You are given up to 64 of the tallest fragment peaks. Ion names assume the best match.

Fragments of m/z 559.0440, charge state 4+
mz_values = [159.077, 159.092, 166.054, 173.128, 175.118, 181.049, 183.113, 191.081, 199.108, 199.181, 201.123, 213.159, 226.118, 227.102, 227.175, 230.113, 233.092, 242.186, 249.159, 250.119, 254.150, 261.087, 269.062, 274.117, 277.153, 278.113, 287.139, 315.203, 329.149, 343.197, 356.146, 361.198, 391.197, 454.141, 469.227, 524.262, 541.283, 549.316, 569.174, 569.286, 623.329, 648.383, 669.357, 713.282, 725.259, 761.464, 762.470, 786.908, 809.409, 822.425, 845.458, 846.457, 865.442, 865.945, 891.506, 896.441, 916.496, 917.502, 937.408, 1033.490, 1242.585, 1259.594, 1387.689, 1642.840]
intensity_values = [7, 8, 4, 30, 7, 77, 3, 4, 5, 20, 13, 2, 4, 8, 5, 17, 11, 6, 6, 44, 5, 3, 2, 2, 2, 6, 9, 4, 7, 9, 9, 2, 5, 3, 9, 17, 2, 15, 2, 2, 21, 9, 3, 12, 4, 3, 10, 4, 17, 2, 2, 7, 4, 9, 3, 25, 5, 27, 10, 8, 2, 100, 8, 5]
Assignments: 175.118 [y1] | 361.198 [y2] | 524.262 [y3] | 623.329 [y4] | 809.409 [y5] | 896.441 [y6] | 1033.490 [y7] | 1259.594 [y9] | 1387.689 [y10] | 1642.840 [y13] | 865.442 [y14^2] | 278.113 [b2] | 391.197 [b3] | 669.357 [b12^2] | 261.087 [b2-NH3] | 250.119 [a2] | 159.077 [internal-SA] | 173.128 [internal-LS-CO] | 183.113 [internal-LS-H2O] | 199.108 [internal-PE-CO] | 199.181 [internal-LL-CO] | 201.123 [internal-LS] | 227.102 [internal-PE] | 227.175 [internal-LL] | 230.113 [internal-SAA] | 242.186 [internal-LK] | 249.159 [internal-YL-CO] | 274.117 [internal-SW] | 277.153 [internal-YL] | 343.197 [internal-LSAA] | 159.092 [imm(W)]
Peptide call: NYLLSAALKPEHSWVYWR
Confidence: very high
Formula: C107H153N27O26
Calculated monoisotopic mass: 2232.1480 Da
Precursor error: -0.5 ppm
Cleavages seen: 13 of 17
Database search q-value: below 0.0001
Observed mass: 2232.147 Da

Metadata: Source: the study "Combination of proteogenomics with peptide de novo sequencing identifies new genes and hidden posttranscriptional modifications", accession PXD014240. The origin of the sample is Sordaria macrospora. Sample conditions: strain: R19027 (wild type); genotype: wild type; genome: PRJNA391581; material: mycelium; time: 7 days; medium: BMM liquid medium; method: trypsin digestion, pH 8. Proteins were proteolysed with trypsin.